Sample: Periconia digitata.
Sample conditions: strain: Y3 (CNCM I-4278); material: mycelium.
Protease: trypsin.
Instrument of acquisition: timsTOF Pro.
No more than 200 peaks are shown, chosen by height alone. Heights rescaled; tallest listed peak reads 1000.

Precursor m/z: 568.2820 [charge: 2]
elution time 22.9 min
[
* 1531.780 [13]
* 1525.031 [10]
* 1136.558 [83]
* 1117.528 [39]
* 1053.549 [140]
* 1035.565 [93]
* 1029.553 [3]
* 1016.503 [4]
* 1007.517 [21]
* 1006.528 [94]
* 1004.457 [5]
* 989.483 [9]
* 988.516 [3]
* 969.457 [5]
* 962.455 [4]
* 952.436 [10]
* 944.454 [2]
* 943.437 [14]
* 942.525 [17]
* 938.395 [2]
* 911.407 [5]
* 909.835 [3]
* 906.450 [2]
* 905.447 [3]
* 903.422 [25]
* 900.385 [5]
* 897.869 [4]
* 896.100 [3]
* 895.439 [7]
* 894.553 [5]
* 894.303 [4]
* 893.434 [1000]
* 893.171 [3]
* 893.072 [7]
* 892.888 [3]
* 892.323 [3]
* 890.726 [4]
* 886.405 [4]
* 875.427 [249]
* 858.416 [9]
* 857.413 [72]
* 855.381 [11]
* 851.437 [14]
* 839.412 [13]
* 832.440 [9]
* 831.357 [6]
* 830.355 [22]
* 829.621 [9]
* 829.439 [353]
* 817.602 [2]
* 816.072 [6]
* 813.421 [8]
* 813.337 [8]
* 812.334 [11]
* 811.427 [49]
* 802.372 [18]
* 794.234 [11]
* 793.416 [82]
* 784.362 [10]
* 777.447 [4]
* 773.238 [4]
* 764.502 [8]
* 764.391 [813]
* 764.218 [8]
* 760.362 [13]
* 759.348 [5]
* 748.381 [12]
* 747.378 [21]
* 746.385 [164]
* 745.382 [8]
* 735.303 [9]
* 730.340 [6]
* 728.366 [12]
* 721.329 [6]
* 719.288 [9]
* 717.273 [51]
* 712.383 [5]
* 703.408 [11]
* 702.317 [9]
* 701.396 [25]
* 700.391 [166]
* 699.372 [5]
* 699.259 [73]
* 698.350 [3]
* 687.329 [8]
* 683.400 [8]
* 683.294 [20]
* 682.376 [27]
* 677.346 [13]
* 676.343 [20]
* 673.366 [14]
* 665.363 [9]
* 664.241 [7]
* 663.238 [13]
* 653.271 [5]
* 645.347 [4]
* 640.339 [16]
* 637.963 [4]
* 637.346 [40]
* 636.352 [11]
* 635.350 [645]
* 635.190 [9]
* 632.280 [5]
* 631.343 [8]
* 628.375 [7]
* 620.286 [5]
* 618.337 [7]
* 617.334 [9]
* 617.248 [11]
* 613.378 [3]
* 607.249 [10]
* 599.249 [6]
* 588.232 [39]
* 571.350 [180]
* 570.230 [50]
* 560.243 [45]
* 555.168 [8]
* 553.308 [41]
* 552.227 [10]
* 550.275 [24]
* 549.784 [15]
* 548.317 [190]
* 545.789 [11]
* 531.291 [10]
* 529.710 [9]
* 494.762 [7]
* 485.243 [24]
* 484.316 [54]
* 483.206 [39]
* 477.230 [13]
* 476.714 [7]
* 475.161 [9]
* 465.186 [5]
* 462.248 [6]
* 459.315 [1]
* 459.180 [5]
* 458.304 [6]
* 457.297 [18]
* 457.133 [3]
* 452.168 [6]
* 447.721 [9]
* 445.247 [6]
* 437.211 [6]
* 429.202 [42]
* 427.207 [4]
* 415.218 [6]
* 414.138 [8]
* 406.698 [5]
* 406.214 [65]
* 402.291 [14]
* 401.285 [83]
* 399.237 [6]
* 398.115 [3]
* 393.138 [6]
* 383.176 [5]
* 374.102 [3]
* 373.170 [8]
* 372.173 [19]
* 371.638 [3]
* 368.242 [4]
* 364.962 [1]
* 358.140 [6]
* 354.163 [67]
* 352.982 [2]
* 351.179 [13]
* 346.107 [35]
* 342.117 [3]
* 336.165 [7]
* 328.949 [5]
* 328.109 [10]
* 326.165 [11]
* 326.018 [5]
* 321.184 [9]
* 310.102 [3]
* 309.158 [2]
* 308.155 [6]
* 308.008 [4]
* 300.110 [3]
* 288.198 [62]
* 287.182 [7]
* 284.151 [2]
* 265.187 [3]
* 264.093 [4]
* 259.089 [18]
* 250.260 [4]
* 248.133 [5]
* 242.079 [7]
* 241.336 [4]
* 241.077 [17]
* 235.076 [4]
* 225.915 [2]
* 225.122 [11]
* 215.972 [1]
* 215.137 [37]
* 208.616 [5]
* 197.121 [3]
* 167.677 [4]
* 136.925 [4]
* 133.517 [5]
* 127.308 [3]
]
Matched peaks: 893.434 (y7); 764.391 (y6); 635.350 (y5); 829.439 (y7-CH4SO); 875.427 (y7-H2O); 548.317 (y4); 571.350 (y5-CH4SO); 700.391 (y6-CH4SO); 746.385 (y6-H2O); 1006.528 (y8); 401.285 (y3); 354.163 (b3-H2O); 288.198 (y2); 717.273 (b6-H2O); 570.230 (b5-H2O); 483.206 (b4-H2O); 215.137 (a2); 701.396 (y6-CH4SO isotope); 830.355 (b7-H2O); 372.173 (b3); 259.089 (internal EE); 402.291 (y3 isotope); 943.437 (b8-H2O); 636.352 (y5 isotope); 225.122 (b2-H2O); 531.291 (y4-NH3); 784.362 (b7-CH4SO); 617.334 (y5-H2O); 989.483 (y8-NH3); 618.337 (y5-H2O isotope); 494.762 (y8-H2O 2+); 831.357 (b7-H2O isotope); 988.516 (y8-H2O)
Peptide matches:
1. ELEESM(ox)LLR (prob. 0.99)
Modified residues: oxidation on M6 | Molecular formula: C47H82N12O18S | Error: -8.5 ppm | Share of listed intensity explained: 67% | Cleavages seen: 7 of 8 | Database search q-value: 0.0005 | From protein: NAD(P)-binding protein (PDIGIT_LOCUS2719, A0A9W4XR56) | Residues: 279-287